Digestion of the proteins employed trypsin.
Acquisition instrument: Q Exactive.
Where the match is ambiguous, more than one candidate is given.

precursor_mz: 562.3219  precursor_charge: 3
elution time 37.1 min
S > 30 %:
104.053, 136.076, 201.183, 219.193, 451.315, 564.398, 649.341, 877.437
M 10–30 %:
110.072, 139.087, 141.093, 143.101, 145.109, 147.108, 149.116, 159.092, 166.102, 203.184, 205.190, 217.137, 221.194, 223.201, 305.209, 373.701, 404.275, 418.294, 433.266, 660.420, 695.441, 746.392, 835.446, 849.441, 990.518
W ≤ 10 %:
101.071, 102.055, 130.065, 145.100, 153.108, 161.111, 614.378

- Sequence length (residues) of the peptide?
  Its length is 9 residues.

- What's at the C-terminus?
  Lysine (K)

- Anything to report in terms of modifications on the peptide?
  Yes, it carries an iTRAQ 8-plex tag on the N-terminus and an iTRAQ 8-plex tag on K9.

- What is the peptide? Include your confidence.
  [iTRAQ8plex]-QTDPMIMLK[iTRAQ8plex]
Conf.: 0.99

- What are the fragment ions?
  [(101.07, "imm. Q"), (104.05, "imm. M"), (305.21, "intact tag"), (433.27, "b1"), (451.32, "y1"), (564.40, "y2"), (649.34, "b3"), (695.44, "y3"), (746.39, "b4"), (849.44, "a5"), (877.44, "b5"), (990.52, "b6")]

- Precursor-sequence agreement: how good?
  Against the calculated m/z of 562.3244, the error is -4.4 ppm.

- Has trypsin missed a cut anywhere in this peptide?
  Zero missed sites.

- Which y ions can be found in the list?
  y1, y2 and y3.